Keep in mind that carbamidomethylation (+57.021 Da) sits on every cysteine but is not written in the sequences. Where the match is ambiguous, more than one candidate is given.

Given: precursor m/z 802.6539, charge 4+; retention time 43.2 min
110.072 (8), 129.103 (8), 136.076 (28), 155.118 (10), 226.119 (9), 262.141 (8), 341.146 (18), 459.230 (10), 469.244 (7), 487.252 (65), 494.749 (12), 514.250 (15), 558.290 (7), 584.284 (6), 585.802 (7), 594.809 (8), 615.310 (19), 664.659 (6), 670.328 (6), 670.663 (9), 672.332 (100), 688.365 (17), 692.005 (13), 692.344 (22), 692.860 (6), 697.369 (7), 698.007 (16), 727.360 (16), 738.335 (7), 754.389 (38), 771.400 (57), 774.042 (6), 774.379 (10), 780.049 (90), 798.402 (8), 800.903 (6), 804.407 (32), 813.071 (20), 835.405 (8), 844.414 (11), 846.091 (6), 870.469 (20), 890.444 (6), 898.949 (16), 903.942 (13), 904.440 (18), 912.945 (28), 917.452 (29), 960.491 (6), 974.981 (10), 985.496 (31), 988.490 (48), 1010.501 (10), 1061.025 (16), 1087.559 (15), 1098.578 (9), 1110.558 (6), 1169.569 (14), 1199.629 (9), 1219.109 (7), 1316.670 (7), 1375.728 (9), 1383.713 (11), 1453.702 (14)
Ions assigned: 110.072 (imm. H) | 129.103 (y1-H2O+) | 136.076 (imm. Y) | 226.119 (int(PQ)) | 262.141 (y2+) | 341.146 (int(PQD)) | 459.230 (b7++) | 469.244 (y4-H2O+) | 487.252 (y4+) | 494.749 (b8++) | 514.250 (int(PSTID)) | 558.290 (y5+) | 584.284 (b4+) | 585.802 (b10-H2O++) | 594.809 (b10++) | 615.310 (y6+) | 670.328 (b18+++) | 670.663 (b18+++ M+1) | 672.332 (y7+) | 697.369 (b5+) | 727.360 (b13++) | 754.389 (b6+) | 771.400 (y8+) | 780.049 (b21+++) | 798.402 (parent-NH3++++) | 800.903 (b14++) | 804.407 (y16++) | 813.071 (b22+++) | 835.405 (b15-H2O++) | 844.414 (b15++) | 846.091 (b23+++) | 870.469 (y9+) | 903.942 (b16-H2O++) | 904.440 (b16-NH3++) | 912.945 (b16++) | 917.452 (b7+) | 960.491 (a8+) | 974.981 (y19++) | 985.496 (y10+) | 988.490 (b8+) | 1010.501 (y20++) | 1061.025 (y21++) | 1087.559 (b9+) | 1098.578 (y11+) | 1110.558 (y22++) | 1169.569 (b21++) | 1199.629 (y12+) | 1219.109 (b22++) | 1316.670 (b12+) | 1383.713 (y14+)
Candidate peptides: {"RYTYLGYAVTAGHFSHPSTIDVVGGAPQDK": 0.99}
Modified residues: none; Calculated mass: 3206.5785 Da; Share of listed intensity explained: 86%; Cleavages seen: 23 of 29; Protein match: Integrin alpha-9 (ITGA9, Q13797); Location: 243-272; Protein's organism: Homo sapiens

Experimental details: Derived from Homo sapiens. The digest was prepared with trypsin. Fragmented using HCD.